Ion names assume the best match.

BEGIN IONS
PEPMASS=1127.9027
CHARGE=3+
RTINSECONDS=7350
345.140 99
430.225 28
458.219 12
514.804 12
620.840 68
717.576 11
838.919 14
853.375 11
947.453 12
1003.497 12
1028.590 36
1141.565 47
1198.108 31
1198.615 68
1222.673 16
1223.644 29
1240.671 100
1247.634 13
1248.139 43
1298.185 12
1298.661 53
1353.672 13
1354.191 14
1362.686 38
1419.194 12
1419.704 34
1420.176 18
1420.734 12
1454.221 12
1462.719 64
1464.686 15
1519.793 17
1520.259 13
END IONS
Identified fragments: 1240.67 (y11); 345.14 (b3); 1198.62 (y21++ isotope); 620.84 (y11++); 1462.72 (y26++); 1141.57 (y20++); 1028.59 (y9); 1198.11 (y21++); 1223.64 (y11-NH3); 430.23 (a4); 1222.67 (y11-H2O); 838.92 (y15++); 1247.63 (y22++); 1353.67 (y24-NH3++); 458.22 (b4); 1454.22 (y26-NH3++); 1298.19 (y23++); 1003.50 (y18++); 514.80 (y9++)
Top hit: TENISNQTVIYILSESFSDPDRVQGVNLSR [highly likely]
Modified residues: none | Molecular formula: C145H233N41O52 | Mass error: +0.4 ppm | Matched intensity: 69% | Bonds covered: 10 of 29 | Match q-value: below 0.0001 | Precursor neutral mass: 3380.686 Da | Order not fixed by the main ion series: T1-N3, S5-Q7, Y11-I12, L13-E15, S16-D19, P20-D21, R22-R30

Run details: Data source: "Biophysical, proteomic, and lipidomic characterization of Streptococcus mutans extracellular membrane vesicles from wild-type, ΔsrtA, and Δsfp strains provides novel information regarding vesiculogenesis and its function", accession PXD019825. The sample material stems from Streptococcus mutans serotype C. The sample: material: cytoplasmic membrane; medium: Terleckyj defined medium; genotype: sfp deletion. The protein sample was treated with trypsin for digestion. The instrument was Q Exactive HF.